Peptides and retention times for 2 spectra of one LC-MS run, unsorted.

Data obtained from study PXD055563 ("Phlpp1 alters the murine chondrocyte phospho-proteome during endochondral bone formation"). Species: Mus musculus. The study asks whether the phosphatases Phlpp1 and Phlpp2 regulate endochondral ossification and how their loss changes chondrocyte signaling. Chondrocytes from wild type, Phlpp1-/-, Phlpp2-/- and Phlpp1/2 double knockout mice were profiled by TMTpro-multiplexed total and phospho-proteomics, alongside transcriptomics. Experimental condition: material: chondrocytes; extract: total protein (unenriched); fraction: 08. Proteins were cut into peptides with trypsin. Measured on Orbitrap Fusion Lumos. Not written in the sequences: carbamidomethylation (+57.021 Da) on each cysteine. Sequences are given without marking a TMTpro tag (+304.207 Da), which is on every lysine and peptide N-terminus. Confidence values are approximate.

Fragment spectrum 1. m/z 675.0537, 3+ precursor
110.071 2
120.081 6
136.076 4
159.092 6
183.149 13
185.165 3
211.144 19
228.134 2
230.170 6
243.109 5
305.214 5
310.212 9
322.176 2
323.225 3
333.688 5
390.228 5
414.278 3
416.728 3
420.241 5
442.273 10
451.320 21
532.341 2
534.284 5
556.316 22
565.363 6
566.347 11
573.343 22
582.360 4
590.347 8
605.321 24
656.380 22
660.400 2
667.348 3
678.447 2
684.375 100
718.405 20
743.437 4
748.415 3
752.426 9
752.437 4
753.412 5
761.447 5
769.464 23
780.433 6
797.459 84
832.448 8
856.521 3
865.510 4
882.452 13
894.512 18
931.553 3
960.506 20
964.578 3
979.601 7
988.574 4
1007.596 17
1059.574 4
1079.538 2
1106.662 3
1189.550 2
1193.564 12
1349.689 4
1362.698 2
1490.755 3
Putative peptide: N(+0.98)NALNQVVLWDK
Certainty: 0.98
Could also be: -
Fragment assignments:
159.092,W immonium
305.214,cleaved tag
420.241,b1
451.320,y1
534.284,b2
566.347,y2
605.321,b3
718.405,b4
752.426,y3
832.448,b5
865.510,y4
960.506,b6
964.578,y5
1059.574,b7
RT (min): 102.7

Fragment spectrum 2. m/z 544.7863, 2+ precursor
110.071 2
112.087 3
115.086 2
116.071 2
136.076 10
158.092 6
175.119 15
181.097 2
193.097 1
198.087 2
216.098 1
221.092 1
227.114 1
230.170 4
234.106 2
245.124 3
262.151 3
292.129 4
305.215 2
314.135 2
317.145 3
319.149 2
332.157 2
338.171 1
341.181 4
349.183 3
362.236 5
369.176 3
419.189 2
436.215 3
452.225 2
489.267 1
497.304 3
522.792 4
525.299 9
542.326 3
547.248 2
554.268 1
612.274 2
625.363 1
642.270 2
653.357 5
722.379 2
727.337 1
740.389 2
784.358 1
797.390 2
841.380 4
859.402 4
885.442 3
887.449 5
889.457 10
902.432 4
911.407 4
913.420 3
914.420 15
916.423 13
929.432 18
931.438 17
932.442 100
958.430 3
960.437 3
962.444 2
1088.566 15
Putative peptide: GYQSSSR
Certainty: 0.99
Could also be: -
Fragment assignments:
112.087,R-NH3 immonium
136.076,Y immonium
158.092,y1-NH3
175.119,y1
245.124,y2-NH3
262.151,y2
305.215,cleaved tag
332.157,y3-NH3
349.183,y3
362.236,b1
419.189,y4-NH3
436.215,y4
497.304,a2
525.299,b2
547.248,y5-NH3
625.363,a3
653.357,b3
722.379,b4-H2O
727.337,y6
740.389,b4
1088.566,parent
RT (min): 20.4